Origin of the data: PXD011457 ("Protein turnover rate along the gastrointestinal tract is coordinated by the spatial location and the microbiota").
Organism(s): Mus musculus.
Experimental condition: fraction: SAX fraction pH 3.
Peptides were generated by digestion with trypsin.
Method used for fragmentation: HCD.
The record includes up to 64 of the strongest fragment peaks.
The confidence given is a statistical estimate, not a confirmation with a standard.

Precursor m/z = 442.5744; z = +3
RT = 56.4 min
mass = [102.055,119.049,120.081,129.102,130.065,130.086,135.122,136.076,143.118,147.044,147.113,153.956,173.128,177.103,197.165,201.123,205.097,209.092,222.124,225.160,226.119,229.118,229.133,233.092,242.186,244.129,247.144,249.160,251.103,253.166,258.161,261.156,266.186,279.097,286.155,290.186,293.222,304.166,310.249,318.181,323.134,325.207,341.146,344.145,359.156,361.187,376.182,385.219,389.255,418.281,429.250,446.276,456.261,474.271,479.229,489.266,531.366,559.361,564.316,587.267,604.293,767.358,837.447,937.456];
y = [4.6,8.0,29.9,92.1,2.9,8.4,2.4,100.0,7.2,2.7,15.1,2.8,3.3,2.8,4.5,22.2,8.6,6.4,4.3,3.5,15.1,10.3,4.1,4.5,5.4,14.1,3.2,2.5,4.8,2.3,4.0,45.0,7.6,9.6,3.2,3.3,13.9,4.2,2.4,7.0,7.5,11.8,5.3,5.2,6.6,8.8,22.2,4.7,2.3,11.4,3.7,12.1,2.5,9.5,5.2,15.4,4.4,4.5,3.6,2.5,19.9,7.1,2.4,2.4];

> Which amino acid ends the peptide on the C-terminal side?
K, lysine.

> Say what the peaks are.
y1 +K at 147.113, y2 +N at 261.156, y3 +D at 376.182, y4 +I at 489.266, y5 +D at 604.293, y6 +Y at 767.358, y8 +GI at 937.456, b2 +LK at 242.186, b3 +F at 389.255, b4 +G at 446.276, b5 +I at 559.361, b7 +YD at 837.447, y1-H2O at 129.102, y1-NH3 at 130.086, y2-NH3 at 244.129, y3-NH3 at 359.156, y5-NH3 at 587.267, b2-NH3 at 225.160, b4-NH3 at 429.250, a4 at 418.281, a5 at 531.366, int(FG-CO) at 177.103, int(DI-CO) at 201.123, int(FG) at 205.097, int(DI) at 229.118, int(YD-CO) at 251.103, int(YD) at 279.097, int(FGI) at 318.181, int(DID) at 344.145, immonium F at 120.081, immonium Y at 136.076

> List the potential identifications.
LKFGIYDIDNK, 99%

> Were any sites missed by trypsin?
n = 1; after K2.

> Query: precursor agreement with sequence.
The mass error is -1.0 ppm, as the calculated m/z is 442.5748.

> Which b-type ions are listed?
b2, b3, b4, b5 and b7.